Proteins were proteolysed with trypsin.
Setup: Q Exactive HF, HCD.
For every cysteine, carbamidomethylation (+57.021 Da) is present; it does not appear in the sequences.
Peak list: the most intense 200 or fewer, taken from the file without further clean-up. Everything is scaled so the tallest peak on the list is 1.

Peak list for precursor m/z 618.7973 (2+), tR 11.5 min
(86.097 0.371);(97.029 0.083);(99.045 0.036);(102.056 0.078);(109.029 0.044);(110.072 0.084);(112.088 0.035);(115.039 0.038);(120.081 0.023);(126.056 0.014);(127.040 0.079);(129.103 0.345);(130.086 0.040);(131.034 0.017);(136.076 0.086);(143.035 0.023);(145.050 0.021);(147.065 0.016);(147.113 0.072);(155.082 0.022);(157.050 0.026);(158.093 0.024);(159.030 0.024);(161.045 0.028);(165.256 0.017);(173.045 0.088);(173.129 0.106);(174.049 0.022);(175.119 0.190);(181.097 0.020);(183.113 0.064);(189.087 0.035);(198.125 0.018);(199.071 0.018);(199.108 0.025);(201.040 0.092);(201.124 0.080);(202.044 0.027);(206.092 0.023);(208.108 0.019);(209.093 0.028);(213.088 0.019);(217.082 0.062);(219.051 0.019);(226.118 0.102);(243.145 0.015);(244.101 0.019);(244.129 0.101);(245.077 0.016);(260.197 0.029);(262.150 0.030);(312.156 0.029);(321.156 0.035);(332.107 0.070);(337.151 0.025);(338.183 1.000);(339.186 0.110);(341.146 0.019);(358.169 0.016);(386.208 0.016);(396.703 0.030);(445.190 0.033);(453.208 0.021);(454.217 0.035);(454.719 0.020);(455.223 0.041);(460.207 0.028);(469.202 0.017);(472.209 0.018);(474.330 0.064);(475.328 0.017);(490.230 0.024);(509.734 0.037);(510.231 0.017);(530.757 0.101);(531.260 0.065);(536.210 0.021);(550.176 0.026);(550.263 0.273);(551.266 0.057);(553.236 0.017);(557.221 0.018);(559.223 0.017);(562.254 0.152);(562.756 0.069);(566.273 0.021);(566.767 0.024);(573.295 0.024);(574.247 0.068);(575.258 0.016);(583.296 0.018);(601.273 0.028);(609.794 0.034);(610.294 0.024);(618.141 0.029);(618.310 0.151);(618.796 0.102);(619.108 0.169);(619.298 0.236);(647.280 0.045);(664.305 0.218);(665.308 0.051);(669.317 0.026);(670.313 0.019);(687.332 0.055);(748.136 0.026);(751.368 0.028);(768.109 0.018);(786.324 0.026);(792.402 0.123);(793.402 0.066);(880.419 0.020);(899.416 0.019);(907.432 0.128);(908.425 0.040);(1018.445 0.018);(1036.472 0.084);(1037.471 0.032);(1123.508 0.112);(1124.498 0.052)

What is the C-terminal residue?
R (arginine).

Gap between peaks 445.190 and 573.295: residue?
Gap of 128.105 observed, consistent with residue mass 128.095 for lysine (K).

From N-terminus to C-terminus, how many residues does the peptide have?
It contains 10 residues.

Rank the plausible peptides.
ISEDKNPDYR
P(correct): 0.99

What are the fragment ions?
y1 at 175.119, y2 at 338.183, y3 at 453.208, y4 at 550.263, y5 at 664.305, y6 at 792.402, y6++ at 396.703, y7 at 907.432, y7++ at 454.217, y8 at 1036.472, y9 at 1123.508, y9++ at 562.254, b2 at 201.124, b4 at 445.190, b5 at 573.295, b6 at 687.332, b8 at 899.416, y1-NH3 at 158.093, y2-NH3 at 321.156, y5-NH3 at 647.280, y8-H2O at 1018.445, y8-H2O++ at 509.734, b2-H2O at 183.113, b3-H2O at 312.156, b6-H2O at 669.317, a2 at 173.129, parent-H2O++ at 609.794, parent++ at 618.796, internal SE-CO at 189.087, internal SE-H2O at 199.071, internal PD at 213.088, internal SE at 217.082, internal KN at 243.145, internal DK at 244.129, internal ED at 245.077, internal SED at 332.107, internal DKNP at 455.223, internal SEDK at 460.207, immonium L/I at 86.097, immonium E at 102.056, immonium R-NH3 at 112.088, immonium Y at 136.076, y2 iso1 at 339.186, y7++ iso1 at 454.719, y4 iso1 at 551.266, y9++ iso1 at 562.756, parent-H2O++ iso1 at 610.294, y5 iso1 at 665.308, y6 iso1 at 793.402, y8 iso1 at 1037.471

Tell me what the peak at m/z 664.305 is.
The ion at m/z 664.305 is y5, corresponding to the last 5 residues (NPDYR), charge 1+.

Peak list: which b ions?
b2, b4, b5, b6 and b8.

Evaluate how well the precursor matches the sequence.
Calculated m/z: 618.7964; error: +1.5 ppm.

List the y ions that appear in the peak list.
y1, y2, y3, y4, y5, y6, y7, y8 and y9.